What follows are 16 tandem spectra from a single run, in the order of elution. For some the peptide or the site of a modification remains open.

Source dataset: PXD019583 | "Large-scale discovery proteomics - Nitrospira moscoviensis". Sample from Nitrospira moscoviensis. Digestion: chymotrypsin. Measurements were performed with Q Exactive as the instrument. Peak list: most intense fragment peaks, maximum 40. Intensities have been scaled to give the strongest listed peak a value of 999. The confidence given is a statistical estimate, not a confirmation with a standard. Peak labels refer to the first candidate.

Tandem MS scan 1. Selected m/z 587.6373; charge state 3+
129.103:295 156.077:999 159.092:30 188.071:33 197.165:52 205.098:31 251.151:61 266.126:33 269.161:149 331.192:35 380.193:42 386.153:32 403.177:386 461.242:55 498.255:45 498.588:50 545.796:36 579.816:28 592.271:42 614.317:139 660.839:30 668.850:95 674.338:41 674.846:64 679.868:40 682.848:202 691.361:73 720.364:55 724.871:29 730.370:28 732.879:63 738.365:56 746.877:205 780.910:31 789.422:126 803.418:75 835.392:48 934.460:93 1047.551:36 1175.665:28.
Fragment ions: [(156.077, "y1"), (251.151, "y2-H2O"), (266.126, "int(HQ)"), (269.161, "y2"), (380.193, "y3-NH3"), (386.153, "b3-NH3"), (403.177, "b3"), (614.317, "b11(2+)"), (674.338, "b12-NH3(2+)"), (674.846, "b12-NH3(2+) iso1"), (679.868, "y12(2+)"), (682.848, "b12(2+)"), (738.365, "b13-NH3(2+)"), (746.877, "b13(2+)"), (803.418, "b14(2+)")]
Best match: RMDKRTPGVGEHQLH 0.90
Precursor error: +0.0 ppm; Matched intensity: 63%; Cleavages seen: 5 of 14; Observed mass: 1759.890 Da

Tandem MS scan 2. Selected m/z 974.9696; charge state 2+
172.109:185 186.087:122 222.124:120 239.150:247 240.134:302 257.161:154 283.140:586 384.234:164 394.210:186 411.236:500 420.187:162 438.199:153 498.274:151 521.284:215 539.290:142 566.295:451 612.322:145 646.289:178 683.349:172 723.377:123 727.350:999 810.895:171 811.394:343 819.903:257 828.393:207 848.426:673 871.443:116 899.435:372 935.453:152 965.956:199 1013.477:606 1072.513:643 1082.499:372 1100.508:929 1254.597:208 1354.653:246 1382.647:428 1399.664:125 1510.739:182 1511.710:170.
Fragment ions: [(186.087, "int(AN)"), (257.161, "int(QK)"), (283.140, "int(PGQ)"), (384.234, "b4"), (411.236, "int(PGQK)"), (420.187, "y4-H2O"), (438.199, "y4"), (498.274, "b5"), (539.290, "int(PGQKQ)"), (566.295, "y5"), (612.322, "b6"), (727.350, "b7"), (810.895, "b16-H2O(2+)"), (811.394, "b16-NH3(2+)"), (819.903, "b16(2+)"), (828.393, "b8"), (848.426, "y8"), (871.443, "a9"), (899.435, "b9"), (935.453, "y9"), (965.956, "parent-NH3(2+)"), (1013.477, "b10"), (1072.513, "a11"), (1082.499, "b11-H2O"), (1100.508, "b11"), (1254.597, "b13"), (1354.653, "a14"), (1382.647, "b14"), (1510.739, "b15")]
Best match: VGARNNDTANSPGQKQGSF as its M+1 isotope 0.99
Matched intensity: 83%; Cleavages seen: 12 of 18; Species: Nitrospira moscoviensis; Observed mass: 1947.925 Da (M+1 peak)

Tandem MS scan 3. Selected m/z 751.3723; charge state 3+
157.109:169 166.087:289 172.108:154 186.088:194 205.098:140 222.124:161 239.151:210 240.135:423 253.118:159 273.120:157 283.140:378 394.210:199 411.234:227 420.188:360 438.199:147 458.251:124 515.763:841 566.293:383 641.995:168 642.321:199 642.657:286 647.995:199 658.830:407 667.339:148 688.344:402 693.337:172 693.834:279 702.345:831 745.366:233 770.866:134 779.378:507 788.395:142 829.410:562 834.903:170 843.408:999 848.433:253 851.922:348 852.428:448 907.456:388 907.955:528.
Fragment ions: [(166.087, "y1"), (186.088, "int(AN)"), (222.124, "b4-NH3(2+)"), (253.118, "y2"), (273.120, "int(ANS)"), (283.140, "int(PGQ)"), (411.234, "int(PGQK)"), (420.188, "y4-H2O"), (438.199, "y4"), (458.251, "b8(2+)"), (515.763, "b9(2+)"), (566.293, "y5"), (658.830, "b12(2+)"), (693.337, "b13-H2O(2+)"), (693.834, "b13-NH3(2+)"), (702.345, "b13(2+)"), (745.366, "parent-NH3(3+)"), (770.866, "b15-NH3(2+)"), (779.378, "b15(2+)"), (834.903, "b16-NH3(2+)"), (843.408, "b16(2+)"), (848.433, "y8"), (907.456, "b17(2+)"), (907.955, "b17(2+) iso1")]
Best match: RFVGARNNDTANSPGQKQGSF as its M+1 isotope 0.90
Matched intensity: 66%; Cleavages seen: 9 of 20; Species: Nitrospira moscoviensis; Observed mass: 2251.095 Da (M+1 peak)

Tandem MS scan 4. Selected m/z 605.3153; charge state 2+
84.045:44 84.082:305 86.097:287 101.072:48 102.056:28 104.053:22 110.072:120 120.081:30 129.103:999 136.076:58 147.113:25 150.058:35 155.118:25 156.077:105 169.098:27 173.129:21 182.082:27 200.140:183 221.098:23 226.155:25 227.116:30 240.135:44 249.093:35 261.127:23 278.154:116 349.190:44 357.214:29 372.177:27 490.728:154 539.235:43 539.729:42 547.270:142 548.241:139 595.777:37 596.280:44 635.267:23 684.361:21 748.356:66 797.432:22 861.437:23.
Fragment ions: [(84.045, "imm E-H2O"), (84.082, "imm K-NH3"), (86.097, "imm L/I"), (102.056, "imm E"), (104.053, "imm M"), (150.058, "y1"), (221.098, "a2"), (249.093, "b2"), (261.127, "y2-NH3"), (278.154, "y2"), (349.190, "y3"), (635.267, "b5"), (684.361, "b6-CH4SO"), (748.356, "b6"), (861.437, "b7")]
Best match: M(+15.99)TKEELIAKM 0.95
Precursor error: +1.3 ppm; Matched intensity: 31%; Cleavages seen: 6 of 9; Species: Nitrospira moscoviensis; Observed mass: 1208.616 Da

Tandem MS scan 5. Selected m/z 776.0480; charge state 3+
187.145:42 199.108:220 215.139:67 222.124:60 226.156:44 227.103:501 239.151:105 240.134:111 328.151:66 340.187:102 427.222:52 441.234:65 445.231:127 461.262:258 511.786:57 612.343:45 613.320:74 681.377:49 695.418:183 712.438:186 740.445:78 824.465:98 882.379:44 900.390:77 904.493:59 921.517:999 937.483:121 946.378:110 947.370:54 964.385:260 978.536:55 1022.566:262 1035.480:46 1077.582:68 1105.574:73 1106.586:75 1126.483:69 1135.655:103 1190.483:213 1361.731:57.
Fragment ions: [(187.145, "int(LT-CO)"), (199.108, "int(TP)"), (215.139, "int(LT)"), (222.124, "b3(2+)"), (227.103, "int(PE)"), (239.151, "b2-H2O"), (240.134, "b2-NH3"), (328.151, "int(TPE)"), (340.187, "int(PEL)"), (427.222, "int(SPEL)"), (441.234, "int(PELT)"), (461.262, "y7(2+)"), (511.786, "y8(2+)"), (612.343, "int(PETKR)"), (681.377, "y11(2+)"), (695.418, "y5"), (740.445, "int(PETKRK)"), (824.465, "y6"), (900.390, "b8-CH4SO"), (904.493, "y7-NH3"), (921.517, "y7"), (946.378, "b8-H2O"), (964.385, "b8"), (1022.566, "y8"), (1126.483, "b10-CH4SO"), (1135.655, "y9"), (1190.483, "b10")]
Best match: KQWM(+15.99)DDGSPELTPETKRKY as its M+1 isotope 0.90
Matched intensity: 81%; Cleavages seen: 7 of 18; Observed mass: 2325.122 Da (M+1 peak)

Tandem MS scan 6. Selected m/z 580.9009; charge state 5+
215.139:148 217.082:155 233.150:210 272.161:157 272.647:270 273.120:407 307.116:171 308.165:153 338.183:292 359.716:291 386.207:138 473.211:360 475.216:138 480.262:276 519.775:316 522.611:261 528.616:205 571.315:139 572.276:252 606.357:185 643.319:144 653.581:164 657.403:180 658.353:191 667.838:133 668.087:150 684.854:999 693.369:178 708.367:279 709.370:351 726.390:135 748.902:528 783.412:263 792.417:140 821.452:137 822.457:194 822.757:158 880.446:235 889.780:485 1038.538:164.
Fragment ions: [(215.139, "y2-H2O"), (217.082, "int(SE)"), (233.150, "y2"), (272.161, "y3-H2O"), (273.120, "int(GAGS)"), (473.211, "b4"), (528.616, "b16(3+)"), (572.276, "b5"), (643.319, "b6"), (684.854, "b14(2+)"), (748.902, "b15(2+)"), (783.412, "b16-H2O(2+)"), (792.417, "b16(2+)"), (822.757, "b25(3+)"), (880.446, "y18(2+)"), (889.780, "b28(3+)")]
Best match: SNRDVAGGGLRGLDKSPSEERVGAGSGGTL as its M+1 isotope 0.90
Matched intensity: 50%; Cleavages seen: 9 of 29; Species: Nitrospira moscoviensis; Observed mass: 2899.468 Da (M+1 peak)

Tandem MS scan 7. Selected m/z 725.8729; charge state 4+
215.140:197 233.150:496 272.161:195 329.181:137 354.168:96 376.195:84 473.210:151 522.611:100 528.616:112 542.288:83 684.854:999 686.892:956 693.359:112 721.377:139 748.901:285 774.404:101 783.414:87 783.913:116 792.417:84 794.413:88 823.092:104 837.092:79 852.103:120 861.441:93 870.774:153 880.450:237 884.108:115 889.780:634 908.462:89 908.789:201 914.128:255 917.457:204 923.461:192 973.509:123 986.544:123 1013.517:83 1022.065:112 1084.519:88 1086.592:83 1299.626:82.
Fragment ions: [(215.140, "y2-H2O"), (233.150, "y2"), (272.161, "y3-H2O"), (329.181, "y4-H2O"), (473.210, "b4"), (528.616, "b16(3+)"), (542.288, "b11(2+)"), (684.854, "b14(2+)"), (748.901, "b15(2+)"), (783.414, "b16-H2O(2+)"), (783.913, "b16-NH3(2+)"), (792.417, "b16(2+)"), (870.774, "b27(3+)"), (880.450, "y18(2+)"), (889.780, "b28(3+)"), (923.461, "b29(3+)"), (1299.626, "y14-NH3")]
Best match: SNRDVAGGGLRGLDKSPSEERVGAGSGGTL as its M+1 isotope 0.90
Matched intensity: 54%; Cleavages seen: 9 of 29; Species: Nitrospira moscoviensis; Observed mass: 2899.462 Da (M+1 peak)

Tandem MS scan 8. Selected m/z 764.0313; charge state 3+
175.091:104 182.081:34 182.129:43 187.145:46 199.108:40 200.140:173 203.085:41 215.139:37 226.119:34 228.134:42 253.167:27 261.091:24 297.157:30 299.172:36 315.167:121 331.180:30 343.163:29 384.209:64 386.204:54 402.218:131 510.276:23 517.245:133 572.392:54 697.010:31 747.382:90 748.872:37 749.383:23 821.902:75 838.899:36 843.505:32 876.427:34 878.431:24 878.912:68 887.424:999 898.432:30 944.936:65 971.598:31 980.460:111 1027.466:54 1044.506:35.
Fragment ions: [(175.091, "a2"), (200.140, "int(AK)"), (203.085, "b2"), (226.119, "int(PGA)"), (261.091, "y2-NH3"), (297.157, "int(PGAA)"), (315.167, "int(KAD)"), (331.180, "b3"), (384.209, "b4-H2O"), (386.204, "int(AKAD)"), (402.218, "b4"), (510.276, "int(PGAAGR)"), (517.245, "b5"), (747.382, "y6"), (838.899, "y15(2+)"), (876.427, "y7"), (878.912, "y16-NH3(2+)"), (887.424, "y16(2+)"), (898.432, "b17-NH3(2+)"), (944.936, "y17(2+)"), (980.460, "y18(2+)"), (1044.506, "y19(2+)")]
Best match: MAKADPGAAGRQMEEIRAEQM 0.90
Precursor error: +2.5 ppm; Matched intensity: 78%; Cleavages seen: 7 of 20; Species: Nitrospira moscoviensis; Observed mass: 2289.072 Da

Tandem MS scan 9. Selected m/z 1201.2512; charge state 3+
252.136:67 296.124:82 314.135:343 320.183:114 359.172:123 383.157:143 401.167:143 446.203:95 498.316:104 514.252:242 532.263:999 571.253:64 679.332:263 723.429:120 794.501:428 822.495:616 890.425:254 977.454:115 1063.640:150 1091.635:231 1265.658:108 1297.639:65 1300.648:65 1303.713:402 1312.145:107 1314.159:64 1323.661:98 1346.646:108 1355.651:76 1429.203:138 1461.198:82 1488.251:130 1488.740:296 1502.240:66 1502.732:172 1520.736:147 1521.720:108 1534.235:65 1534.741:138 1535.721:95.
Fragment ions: [(296.124, "int(PDT-H2O)"), (314.135, "int(PDT)"), (320.183, "y3"), (359.172, "int(PNF)"), (401.167, "int(PDTS)"), (446.203, "int(SPNF)"), (498.316, "b5"), (514.252, "y5-H2O"), (532.263, "y5"), (571.253, "int(PNFPD)"), (679.332, "y6"), (723.429, "b8"), (794.501, "a9"), (822.495, "b9"), (890.425, "y8"), (977.454, "y9"), (1063.640, "a12"), (1091.635, "b12"), (1303.713, "b14"), (1346.646, "b29-NH3(2+)"), (1534.235, "b32(2+)"), (1534.741, "b32(2+) iso1")]
Best match: AKRAAPGAVPTAPDGM(+15.99)NASGSEGREAGVSPNFPDTSL as its M+3 isotope 0.50 or AKRAAPGAVPTAPDGM(+15.99)N(+0.98)ASGSEGREAGVSPNFPDTSL as its M+2 isotope 0.40
Species: Nitrospira moscoviensis; Observed mass: 3600.732 Da (M+3 peak)

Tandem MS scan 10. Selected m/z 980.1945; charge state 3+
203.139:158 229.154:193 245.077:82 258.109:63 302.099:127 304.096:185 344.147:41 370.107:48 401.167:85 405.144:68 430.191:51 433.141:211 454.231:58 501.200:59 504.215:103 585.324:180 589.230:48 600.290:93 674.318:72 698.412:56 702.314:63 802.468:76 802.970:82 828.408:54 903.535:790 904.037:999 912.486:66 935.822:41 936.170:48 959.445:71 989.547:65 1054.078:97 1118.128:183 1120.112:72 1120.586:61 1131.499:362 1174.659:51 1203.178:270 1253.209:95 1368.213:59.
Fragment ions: [(203.139, "y2"), (245.077, "int(DE)"), (258.109, "int(GEA)"), (302.099, "int(GDE)"), (304.096, "b3"), (344.147, "int(DEV)"), (401.167, "int(GDEV)"), (405.144, "a4"), (430.191, "int(KEGD)"), (433.141, "b4"), (454.231, "int(PVGEA)"), (585.324, "y6"), (589.230, "b6"), (674.318, "a7"), (698.412, "y7"), (702.314, "b7"), (903.535, "y17(2+)"), (904.037, "y17(2+) iso1"), (959.445, "b9"), (989.547, "y19(2+)"), (1054.078, "y20(2+)"), (1118.128, "y21(2+)"), (1131.499, "b11"), (1174.659, "y22(2+)"), (1203.178, "y23(2+)")]
Best match: MGDEVGIKEGDPVKRTGRIAEIPVGEAL as its M+2 isotope 0.90
Matched intensity: 79%; Cleavages seen: 11 of 27; Species: Nitrospira moscoviensis; Observed mass: 2937.562 Da (M+2 peak)

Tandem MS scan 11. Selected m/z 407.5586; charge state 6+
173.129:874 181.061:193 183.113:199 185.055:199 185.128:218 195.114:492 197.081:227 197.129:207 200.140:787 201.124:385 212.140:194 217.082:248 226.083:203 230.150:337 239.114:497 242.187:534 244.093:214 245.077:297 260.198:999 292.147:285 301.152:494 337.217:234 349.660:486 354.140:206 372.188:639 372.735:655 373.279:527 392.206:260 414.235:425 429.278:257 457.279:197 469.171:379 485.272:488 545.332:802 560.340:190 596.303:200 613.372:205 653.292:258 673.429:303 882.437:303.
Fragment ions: [(212.140, "b2-H2O"), (230.150, "b2"), (242.187, "y2-H2O"), (260.198, "y2"), (292.147, "b5(2+)"), (301.152, "int(KGD)"), (337.217, "y6(2+)"), (349.660, "b6(2+)"), (354.140, "int(THD)"), (372.188, "int(AKGD)"), (372.735, "y7(2+)"), (373.279, "y3"), (414.235, "int(KGDI)"), (429.278, "y8(2+)"), (457.279, "int(KSLQ)"), (469.171, "int(THDD)"), (545.332, "y5"), (673.429, "y6"), (882.437, "b8")]
Best match: TKTHDDLAKSLQDEIAKGDIKL as its M+1 isotope 0.90
Matched intensity: 55%; Cleavages seen: 10 of 21; Species: Nitrospira moscoviensis; Observed mass: 2439.308 Da (M+1 peak)

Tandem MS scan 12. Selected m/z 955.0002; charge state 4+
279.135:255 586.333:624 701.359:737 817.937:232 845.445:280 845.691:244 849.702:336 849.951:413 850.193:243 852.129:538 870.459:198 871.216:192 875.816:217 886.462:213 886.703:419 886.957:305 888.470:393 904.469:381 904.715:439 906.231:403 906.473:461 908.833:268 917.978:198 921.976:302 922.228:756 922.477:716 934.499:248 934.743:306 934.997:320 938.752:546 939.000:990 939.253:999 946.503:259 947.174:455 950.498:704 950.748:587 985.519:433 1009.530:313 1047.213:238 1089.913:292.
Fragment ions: [(586.333, "b5"), (701.359, "b6"), (852.129, "b23(3+)"), (875.816, "b24(3+)"), (906.473, "y26(3+)"), (908.833, "b25(3+)"), (938.752, "parent-CH4SO(4+)"), (939.000, "parent-CH4SO(4+) iso1"), (939.253, "parent-CH4SO(4+) iso2"), (947.174, "b26(3+)"), (950.498, "parent-NH3(4+)"), (950.748, "parent-NH3(4+) iso1"), (985.519, "b27(3+)"), (1047.213, "b29(3+)"), (1089.913, "b30(3+)")]
Best match: RVKSDDLERKLETARQESAAAAKAVDDANKQM(+15.99)AAL as its M+1 isotope 0.85
Matched intensity: 49%; Cleavages seen: 10 of 34; Species: Nitrospira moscoviensis; Observed mass: 3815.972 Da (M+1 peak)

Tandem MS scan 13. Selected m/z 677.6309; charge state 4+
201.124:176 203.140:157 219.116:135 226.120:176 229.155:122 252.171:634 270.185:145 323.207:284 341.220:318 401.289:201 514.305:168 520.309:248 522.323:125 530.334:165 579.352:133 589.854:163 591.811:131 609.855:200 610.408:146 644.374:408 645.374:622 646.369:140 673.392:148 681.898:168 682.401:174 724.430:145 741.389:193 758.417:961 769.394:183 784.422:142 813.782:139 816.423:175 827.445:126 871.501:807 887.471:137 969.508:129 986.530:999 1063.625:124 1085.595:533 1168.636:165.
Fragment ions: [(226.120, "int(PQ)"), (252.171, "b2-H2O"), (270.185, "b2"), (323.207, "b3-H2O"), (341.220, "b3"), (401.289, "y3"), (530.334, "y4"), (610.408, "b5"), (644.374, "y5"), (673.392, "b12-NH3(2+)"), (681.898, "b12(2+)"), (682.401, "b12(2+) iso1"), (741.389, "y6-NH3"), (758.417, "y6"), (871.501, "y7"), (969.508, "y8-NH3"), (986.530, "y8"), (1063.625, "b9"), (1085.595, "y9"), (1168.636, "y10-CH4SO")]
Best match: (+27.99)-IKALRPQIDKGNIM(+15.99)VDLNNERLL 0.85
Precursor error: +3.5 ppm; Matched intensity: 66%; Cleavages seen: 12 of 22; Species: Nitrospira moscoviensis; Observed mass: 2706.494 Da

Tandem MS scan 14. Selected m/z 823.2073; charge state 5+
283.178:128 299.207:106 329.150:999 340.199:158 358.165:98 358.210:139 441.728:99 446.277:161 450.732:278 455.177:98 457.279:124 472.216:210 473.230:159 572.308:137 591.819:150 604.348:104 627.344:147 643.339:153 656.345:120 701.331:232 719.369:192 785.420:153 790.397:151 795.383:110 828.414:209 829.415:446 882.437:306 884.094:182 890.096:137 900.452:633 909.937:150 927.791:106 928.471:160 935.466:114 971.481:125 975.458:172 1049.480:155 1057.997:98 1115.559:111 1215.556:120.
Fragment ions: [(283.178, "int(PGK)"), (299.207, "int(KAV)"), (329.150, "y2"), (340.199, "int(TQK-H2O)"), (358.210, "int(TQK)"), (441.728, "b8-H2O(2+)"), (446.277, "int(KAVF)"), (450.732, "b8(2+)"), (472.216, "b4"), (591.819, "b11(2+)"), (627.344, "y5"), (656.345, "b12(2+)"), (701.331, "b6"), (785.420, "y7"), (828.414, "b16(2+)"), (829.415, "b7"), (882.437, "b8-H2O"), (890.096, "b25(3+)"), (900.452, "b8"), (909.937, "b17(2+)"), (927.791, "b26(3+)"), (971.481, "y9"), (975.458, "b18(2+)"), (1215.556, "y11")]
Best match: AREDTQKAPGKETGADYMM(+15.99)KGTIATILDEADGTKAVFY as its M+3 isotope 0.80 or AREDTQKAPGKETGADYM(+15.99)MKGTIATILDEADGTKAVFY as its M+3 isotope 0.10
Species: Nitrospira moscoviensis; Observed mass: 4111.000 Da (M+3 peak)

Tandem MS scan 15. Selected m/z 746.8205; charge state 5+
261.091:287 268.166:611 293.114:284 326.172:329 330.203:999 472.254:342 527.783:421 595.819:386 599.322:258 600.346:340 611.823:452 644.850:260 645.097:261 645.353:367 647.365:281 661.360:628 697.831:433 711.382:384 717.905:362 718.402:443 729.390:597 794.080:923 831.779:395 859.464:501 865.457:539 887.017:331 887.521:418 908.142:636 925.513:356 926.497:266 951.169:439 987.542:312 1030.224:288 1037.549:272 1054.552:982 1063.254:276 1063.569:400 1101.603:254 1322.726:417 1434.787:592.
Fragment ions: [(268.166, "int(PAV)"), (326.172, "int(EPV)"), (330.203, "y3"), (472.254, "b5"), (527.783, "b10(2+)"), (600.346, "b6"), (611.823, "b12(2+)"), (661.360, "b13(2+)"), (711.382, "b7-H2O"), (717.905, "b14(2+)"), (718.402, "b14(2+) iso1"), (729.390, "b7"), (887.017, "b17(2+)"), (887.521, "b17(2+) iso1"), (925.513, "b9"), (1054.552, "b10"), (1322.726, "b25(2+)"), (1434.787, "b14")]
Best match: KSGQAKEPVEPAVLPKLPKSVEEAMKADEVIVTPL as its M+2 isotope 0.90
Matched intensity: 52%; Cleavages seen: 11 of 34; Species: Nitrospira moscoviensis; Observed mass: 3729.066 Da (M+2 peak)

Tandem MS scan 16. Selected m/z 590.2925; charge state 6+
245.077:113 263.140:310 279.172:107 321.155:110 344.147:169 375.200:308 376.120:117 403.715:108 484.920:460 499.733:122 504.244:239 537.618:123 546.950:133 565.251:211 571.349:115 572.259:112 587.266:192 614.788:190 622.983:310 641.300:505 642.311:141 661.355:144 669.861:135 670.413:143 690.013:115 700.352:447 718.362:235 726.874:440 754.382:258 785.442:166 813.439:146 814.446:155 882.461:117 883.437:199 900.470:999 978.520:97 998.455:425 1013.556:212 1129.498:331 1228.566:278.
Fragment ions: [(245.077, "int(DE)"), (321.155, "y5(2+)"), (375.200, "y3"), (376.120, "int(MDE)"), (484.920, "b13(3+)"), (499.733, "y8(2+)"), (504.244, "y4"), (546.950, "b14(3+)"), (565.251, "y9(2+)"), (614.788, "y10(2+)"), (622.983, "b16(3+)"), (641.300, "y5"), (669.861, "b12(2+)"), (718.362, "b13-NH3(2+)"), (726.874, "b13(2+)"), (754.382, "y6"), (883.437, "y7"), (998.455, "y8"), (1129.498, "y9"), (1228.566, "y10")]
Best match: EARGRRDGQALQNWLDAEQIVMDEIHEARE as its M+1 isotope 0.90
Matched intensity: 55%; Cleavages seen: 12 of 29; Species: Nitrospira moscoviensis; Observed mass: 3535.711 Da (M+1 peak)